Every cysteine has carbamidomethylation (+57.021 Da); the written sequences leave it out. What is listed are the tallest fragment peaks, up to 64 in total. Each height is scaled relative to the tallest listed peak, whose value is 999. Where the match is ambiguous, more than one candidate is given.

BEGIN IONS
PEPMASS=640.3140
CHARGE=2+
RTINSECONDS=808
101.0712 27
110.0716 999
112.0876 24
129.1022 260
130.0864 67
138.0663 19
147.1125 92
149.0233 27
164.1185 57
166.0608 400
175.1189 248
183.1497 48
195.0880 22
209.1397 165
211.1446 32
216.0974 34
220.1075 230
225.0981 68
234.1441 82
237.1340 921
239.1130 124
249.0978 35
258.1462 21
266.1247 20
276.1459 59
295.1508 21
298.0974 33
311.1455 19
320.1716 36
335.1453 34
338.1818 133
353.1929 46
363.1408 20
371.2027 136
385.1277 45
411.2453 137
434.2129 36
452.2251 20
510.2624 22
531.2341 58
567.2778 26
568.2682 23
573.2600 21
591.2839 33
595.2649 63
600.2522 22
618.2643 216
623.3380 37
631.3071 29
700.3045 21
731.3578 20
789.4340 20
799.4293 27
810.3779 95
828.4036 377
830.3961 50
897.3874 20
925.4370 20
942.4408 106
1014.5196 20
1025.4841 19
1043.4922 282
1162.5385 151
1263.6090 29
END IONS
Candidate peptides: {"VHTNPISCHSK": "99%"}
Modifications: only the fixed ones
Matched intensity: 71%
Cleavages seen: 8 of 10
Precursor neutral mass: 1278.613 Da
Order taken from the database: V1-H2, P5-I6
What each peak is:
- 110.0716: H immonium
- 129.1022: y1-H2O
- 130.0864: y1-NH3
- 147.1125: y1
- 183.1497: int(PI-CO)
- 209.1397: a2
- 211.1446: int(PI)
- 216.0974: int(TN)
- 225.0981: int(HS)
- 234.1441: y2
- 237.1340: b2
- 239.1130: int(HT)
- 298.0974: int(CH)
- 320.1716: b3-H2O
- 338.1818: b3
- 353.1929: y3-H2O
- 371.2027: y3
- 385.1277: int(SCH)
- 434.2129: b4-H2O
- 452.2251: b4
- 531.2341: y4
- 595.2649: int(PISCH)
- 600.2522: y5-H2O
- 618.2643: y5
- 631.3071: parent-H2O 2+
- 828.4036: y7
- 942.4408: y8
- 1025.4841: y9-H2O
- 1043.4922: y9
- 1162.5385: y10-H2O

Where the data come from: The sample originates from Schistosoma mansoni. Recorded for this sample: material: male head; time: adult, 45 days after mouse infection; sex: male. The digestion used trypsin.